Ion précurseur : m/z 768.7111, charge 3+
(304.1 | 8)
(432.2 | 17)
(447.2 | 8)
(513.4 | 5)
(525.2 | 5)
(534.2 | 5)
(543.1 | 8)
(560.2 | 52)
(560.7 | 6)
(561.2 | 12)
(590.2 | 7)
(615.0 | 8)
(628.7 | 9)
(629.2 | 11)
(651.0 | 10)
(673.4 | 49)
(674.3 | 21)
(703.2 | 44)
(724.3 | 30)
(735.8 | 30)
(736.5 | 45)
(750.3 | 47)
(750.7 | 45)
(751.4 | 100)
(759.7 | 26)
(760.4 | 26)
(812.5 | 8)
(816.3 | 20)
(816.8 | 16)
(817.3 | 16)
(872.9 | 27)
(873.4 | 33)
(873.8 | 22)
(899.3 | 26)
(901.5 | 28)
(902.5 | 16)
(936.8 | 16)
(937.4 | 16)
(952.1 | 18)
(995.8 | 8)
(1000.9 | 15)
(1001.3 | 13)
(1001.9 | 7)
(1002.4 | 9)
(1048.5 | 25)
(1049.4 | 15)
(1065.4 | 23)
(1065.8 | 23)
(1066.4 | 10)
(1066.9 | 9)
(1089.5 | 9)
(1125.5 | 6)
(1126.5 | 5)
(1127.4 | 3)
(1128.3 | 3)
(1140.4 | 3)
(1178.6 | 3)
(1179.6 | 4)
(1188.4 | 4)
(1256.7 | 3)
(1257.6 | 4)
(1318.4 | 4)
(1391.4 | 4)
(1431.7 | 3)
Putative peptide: VSKPVSEGDPEMFDILQQER [confident, 99%]
Formula: C99H158N26O35S | Calculated monoisotopic mass: 2303.1104 Da | Precursor error: +0.5 ppm | Protein's organism: Saccharomyces cerevisiae | Order taken from the database: S2-D9, P10-E11
Annotation: 304.1 = y2, 432.2 = y3, 560.2 = y4, 673.4 = y5, 901.5 = y7, 1048.5 = y8, 1179.6 = y9, 590.2 = y9²⁺, 703.2 = y11²⁺, 735.8 = y19³⁺, 899.3 = b9, 1125.5 = b11, 1256.7 = b12, 629.2 = b12²⁺, 759.7 = b14²⁺, 816.3 = b15²⁺, 873.4 = b16²⁺, 936.8 = b17²⁺, 1000.9 = b18²⁺, 1065.4 = b19²⁺, 543.1 = y4-NH3, 750.7 = b14-H2O²⁺, 674.3 = y5+i, 902.5 = y7+i, 1049.4 = y8+i, 1126.5 = b11+i

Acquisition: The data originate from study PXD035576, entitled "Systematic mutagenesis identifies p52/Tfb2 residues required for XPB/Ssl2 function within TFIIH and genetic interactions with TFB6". The sample comes from Saccharomyces cerevisiae. Recorded for this sample: material: Rad3-protein A immunoprecipitate (TFIIH) from whole-cell extract; medium: CSM minus leucine; extract: IgG pull-down, TEV elution, trypsin digest. Digest: trypsin. Data acquired on Orbitrap Eclipse. Fragment tolerance: 0.5 m/z.